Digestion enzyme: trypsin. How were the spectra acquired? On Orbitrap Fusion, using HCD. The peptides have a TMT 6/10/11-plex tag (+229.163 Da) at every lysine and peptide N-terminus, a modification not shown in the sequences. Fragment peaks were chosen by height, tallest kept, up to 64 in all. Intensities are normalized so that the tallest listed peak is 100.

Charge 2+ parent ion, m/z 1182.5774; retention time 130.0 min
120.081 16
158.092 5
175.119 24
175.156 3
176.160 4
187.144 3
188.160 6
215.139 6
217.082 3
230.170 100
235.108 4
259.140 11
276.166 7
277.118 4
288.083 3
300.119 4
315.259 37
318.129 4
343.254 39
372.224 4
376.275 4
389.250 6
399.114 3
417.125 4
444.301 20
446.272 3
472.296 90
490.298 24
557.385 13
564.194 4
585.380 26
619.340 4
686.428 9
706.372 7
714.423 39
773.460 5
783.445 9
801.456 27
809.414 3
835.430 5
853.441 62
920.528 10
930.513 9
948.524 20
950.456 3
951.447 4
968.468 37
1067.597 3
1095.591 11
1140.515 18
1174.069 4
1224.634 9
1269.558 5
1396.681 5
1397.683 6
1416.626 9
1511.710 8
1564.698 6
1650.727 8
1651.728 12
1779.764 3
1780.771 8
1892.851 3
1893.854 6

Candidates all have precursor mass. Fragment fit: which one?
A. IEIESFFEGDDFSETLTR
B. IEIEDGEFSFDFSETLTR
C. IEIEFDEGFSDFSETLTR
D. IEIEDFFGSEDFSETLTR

The answer is A, IEIESFFEGDDFSETLTR. Matched b and y ions per candidate: 24 for A, 17 for B, 17 for C and 17 for D.

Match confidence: firm, 99%
Identified fragments: 120.081 -> imm(F), 158.092 -> y1-NH3, 175.119 -> y1, 187.144 -> internal TL-CO, 215.139 -> internal TL, 217.082 -> internal ES, 230.170 -> intact tag, 235.108 -> internal SF, 259.140 -> y2-NH3, 276.166 -> y2, 277.118 -> internal FE, 288.083 -> internal GDD, 300.119 -> internal SET-H2O, 315.259 -> a1, 318.129 -> internal SET, 343.254 -> b1, 372.224 -> y3-NH3, 389.250 -> y3, 417.125 -> internal EGDD, 444.301 -> a2, 472.296 -> b2, 490.298 -> y4, 557.385 -> a3, 585.380 -> b3, 619.340 -> y5, 686.428 -> a4, 706.372 -> y6, 714.423 -> b4, 773.460 -> a5, 783.445 -> b5-H2O, 801.456 -> b5, 835.430 -> y7-H2O, 853.441 -> y7, 920.528 -> a6, 930.513 -> b6-H2O, 948.524 -> b6, 950.456 -> y8-H2O, 951.447 -> y8-NH3, 968.468 -> y8, 1067.597 -> a7, 1095.591 -> b7, 1140.515 -> y10, 1174.069 -> parent-NH3++, 1224.634 -> b8, 1269.558 -> y11, 1396.681 -> b10, 1397.683 -> b10 isotope, 1416.626 -> y12, 1511.710 -> b11, 1650.727 -> y14, 1651.728 -> y14 isotope, 1779.764 -> y15, 1892.851 -> y16, 1893.854 -> y16 isotope